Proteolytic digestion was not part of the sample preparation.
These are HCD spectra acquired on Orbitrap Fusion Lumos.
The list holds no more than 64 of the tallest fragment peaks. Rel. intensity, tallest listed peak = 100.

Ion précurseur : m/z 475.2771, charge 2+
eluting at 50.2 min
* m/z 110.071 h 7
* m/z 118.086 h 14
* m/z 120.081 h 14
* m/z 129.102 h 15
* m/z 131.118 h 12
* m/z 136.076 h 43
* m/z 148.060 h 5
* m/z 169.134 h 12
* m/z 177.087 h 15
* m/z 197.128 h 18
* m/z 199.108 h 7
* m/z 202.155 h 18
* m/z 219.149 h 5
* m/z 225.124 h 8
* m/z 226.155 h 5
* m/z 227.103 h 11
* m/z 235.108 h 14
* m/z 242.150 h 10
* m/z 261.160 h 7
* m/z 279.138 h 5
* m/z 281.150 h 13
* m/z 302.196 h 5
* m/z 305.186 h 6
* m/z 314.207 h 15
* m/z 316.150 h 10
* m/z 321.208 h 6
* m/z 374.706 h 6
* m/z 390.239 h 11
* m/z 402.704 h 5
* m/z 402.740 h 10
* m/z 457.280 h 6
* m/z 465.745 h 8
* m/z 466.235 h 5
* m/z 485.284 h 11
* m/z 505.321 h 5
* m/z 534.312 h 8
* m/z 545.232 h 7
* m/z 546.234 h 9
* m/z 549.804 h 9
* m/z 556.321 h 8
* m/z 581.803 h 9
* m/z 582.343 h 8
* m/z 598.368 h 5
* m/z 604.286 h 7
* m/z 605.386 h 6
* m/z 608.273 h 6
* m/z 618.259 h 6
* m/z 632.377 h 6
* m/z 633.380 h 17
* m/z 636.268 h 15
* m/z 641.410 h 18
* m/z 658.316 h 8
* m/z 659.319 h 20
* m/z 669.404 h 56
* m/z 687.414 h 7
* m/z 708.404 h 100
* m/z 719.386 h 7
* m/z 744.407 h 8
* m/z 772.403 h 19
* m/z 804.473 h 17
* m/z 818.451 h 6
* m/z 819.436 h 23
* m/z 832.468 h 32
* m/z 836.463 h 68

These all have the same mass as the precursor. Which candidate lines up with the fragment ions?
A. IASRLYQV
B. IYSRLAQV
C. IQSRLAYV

C fits best. Matched fragment ions of the b and y series: 3 for A, 4 for B and 9 for C.

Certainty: 0.99
Ion assignments:
118.09  y1
136.08  immonium Y
225.12  b2-NH3
235.11  AY internal
242.15  b2
281.15  y2
485.28  b4
598.37  b5
641.41  a6
669.40  b6
708.40  y6
804.47  a7
818.45  y7-H2O
819.44  y7-NH3
832.47  b7
836.46  y7